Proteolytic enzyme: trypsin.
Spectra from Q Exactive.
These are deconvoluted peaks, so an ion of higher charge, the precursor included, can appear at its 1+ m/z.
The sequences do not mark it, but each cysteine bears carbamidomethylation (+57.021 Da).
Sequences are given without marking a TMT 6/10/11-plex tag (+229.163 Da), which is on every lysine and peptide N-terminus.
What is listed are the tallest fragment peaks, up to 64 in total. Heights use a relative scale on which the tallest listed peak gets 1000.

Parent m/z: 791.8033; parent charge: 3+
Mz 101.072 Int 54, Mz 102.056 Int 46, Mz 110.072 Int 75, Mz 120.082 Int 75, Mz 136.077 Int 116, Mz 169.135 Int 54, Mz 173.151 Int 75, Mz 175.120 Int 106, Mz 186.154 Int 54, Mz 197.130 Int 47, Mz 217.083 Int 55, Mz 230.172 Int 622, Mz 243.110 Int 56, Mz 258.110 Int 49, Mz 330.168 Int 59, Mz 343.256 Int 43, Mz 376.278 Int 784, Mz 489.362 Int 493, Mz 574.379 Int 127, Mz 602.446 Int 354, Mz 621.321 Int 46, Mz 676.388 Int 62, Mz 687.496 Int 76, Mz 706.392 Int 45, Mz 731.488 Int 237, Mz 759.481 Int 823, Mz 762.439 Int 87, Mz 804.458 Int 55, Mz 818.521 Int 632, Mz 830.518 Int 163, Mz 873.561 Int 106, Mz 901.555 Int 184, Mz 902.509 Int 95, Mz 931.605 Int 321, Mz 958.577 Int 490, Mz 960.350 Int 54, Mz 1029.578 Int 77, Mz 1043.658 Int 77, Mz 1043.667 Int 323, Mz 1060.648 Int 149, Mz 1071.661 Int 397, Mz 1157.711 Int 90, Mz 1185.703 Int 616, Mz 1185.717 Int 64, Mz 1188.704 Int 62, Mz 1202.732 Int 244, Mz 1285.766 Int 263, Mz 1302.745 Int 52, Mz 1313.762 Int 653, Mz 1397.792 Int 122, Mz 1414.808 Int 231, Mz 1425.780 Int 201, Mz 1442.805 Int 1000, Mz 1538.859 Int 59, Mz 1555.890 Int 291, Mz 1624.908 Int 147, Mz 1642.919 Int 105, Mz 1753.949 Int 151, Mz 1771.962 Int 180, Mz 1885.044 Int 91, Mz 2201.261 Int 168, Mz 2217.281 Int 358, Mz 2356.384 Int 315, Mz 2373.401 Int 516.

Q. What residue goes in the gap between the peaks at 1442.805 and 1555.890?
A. Difference 113.085, in line with leucine or isoleucine (L/I) (residue mass 113.084).

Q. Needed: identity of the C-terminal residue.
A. Lysine (K)

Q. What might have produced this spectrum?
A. GKDAAGLNQELSELLK
Certainty: 99%

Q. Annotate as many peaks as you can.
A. 101.072 immonium Q | 102.056 immonium E | 217.083 int(SE) | 230.172 cleaved tag | 243.110 int(NQ) | 258.110 int(QE) | 330.168 int(ELS) | 376.278 y1 | 489.362 y2 | 602.446 y3 | 731.488 y4 | 759.481 b3 | 818.521 y5 | 830.518 b4 | 873.561 a5 | 901.555 b5 | 931.605 y6 | 958.577 b6 | 1043.667 a7 | 1060.648 y7 | 1071.661 b7 | 1157.711 a8 | 1185.703 b8 | 1188.704 y8 | 1285.766 a9 | 1302.745 y9 | 1313.762 b9 | 1414.808 a10 | 1425.780 b10-NH3 | 1442.805 b10 | 1538.859 b11-NH3 | 1555.890 b11 | 1624.908 b12-H2O | 1642.919 b12 | 1753.949 b13-H2O | 1771.962 b13 | 1885.044 b14 | 2373.401 prec

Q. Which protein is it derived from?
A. Large ribosomal subunit protein uL29 (rpmC, Q0K627), residues 8 to 23.

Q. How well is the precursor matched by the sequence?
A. The mass error is -0.1 ppm, as the calculated m/z is 791.8034.